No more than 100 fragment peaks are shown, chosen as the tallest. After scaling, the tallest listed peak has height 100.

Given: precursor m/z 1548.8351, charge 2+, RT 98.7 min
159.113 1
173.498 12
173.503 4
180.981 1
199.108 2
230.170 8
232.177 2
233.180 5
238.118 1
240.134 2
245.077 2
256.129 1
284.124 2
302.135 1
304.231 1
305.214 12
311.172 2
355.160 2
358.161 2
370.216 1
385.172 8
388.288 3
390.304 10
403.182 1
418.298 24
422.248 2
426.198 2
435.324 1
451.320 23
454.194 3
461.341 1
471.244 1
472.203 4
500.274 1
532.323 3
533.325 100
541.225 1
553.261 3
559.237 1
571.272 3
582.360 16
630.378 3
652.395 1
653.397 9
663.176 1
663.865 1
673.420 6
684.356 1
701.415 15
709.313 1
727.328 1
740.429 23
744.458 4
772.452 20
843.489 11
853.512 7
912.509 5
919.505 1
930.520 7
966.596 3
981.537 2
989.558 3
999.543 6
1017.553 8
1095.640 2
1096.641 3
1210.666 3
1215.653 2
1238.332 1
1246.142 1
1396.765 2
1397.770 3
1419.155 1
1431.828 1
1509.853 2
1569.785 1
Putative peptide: [TMTpro]-LDPAAASSPTGESVISVDELISAMK[TMTpro] (high, 99%)
PTMs: a TMTpro tag on the N-terminus and a TMTpro tag on K25
Formula: C122[13C]14H228N28[15N]4O46S
Calculated mass: 3095.6557 Da
Explained intensity: 83%
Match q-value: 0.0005
Source protein: Mitochondrial proton/calcium exchanger protein (Letm1, Q5XIN6)
Taxon: Rattus norvegicus
Precursor neutral mass: 3095.656 Da
Residues whose order the peaks leave open: P9-T10, G11-V14, S16-V17
Peak annotations:
451.320 y1
582.360 y2
653.397 y3
740.429 y4
853.512 y5
966.596 y6
1095.640 y7
1210.666 y8
1396.765 y10
1509.853 y11
418.298 b1
533.325 b2
630.378 b3
701.415 b4
772.452 b5
843.489 b6
930.520 b7
1017.553 b8
1215.653 b10
912.509 b7-H2O
999.543 b8-H2O
390.304 a1
673.420 a4
744.458 a5
989.558 a8
199.108 int. PT
238.118 int. PTG-H2O
240.134 int. PAA
245.077 int. DE
256.129 int. PTG
284.124 int. DPA
302.135 int. SVD
311.172 int. PAAA
355.160 int. DPAA
358.161 int. DEL
385.172 int. PTGE
471.244 int. DELI
472.203 int. PTGES
571.272 int. PTGESV
305.214 cleaved tag
1096.641 y7 iso1
1397.770 y10 iso1

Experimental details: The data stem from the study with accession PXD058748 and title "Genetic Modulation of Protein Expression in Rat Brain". The sample was sourced from Rattus norvegicus. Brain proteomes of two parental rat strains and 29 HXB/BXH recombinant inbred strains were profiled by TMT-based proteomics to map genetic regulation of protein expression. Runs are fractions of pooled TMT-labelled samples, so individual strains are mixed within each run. Experimental condition: material: whole brain. The enzyme used for digestion was trypsin. Spectra were recorded on Orbitrap Fusion using HCD fragmentation.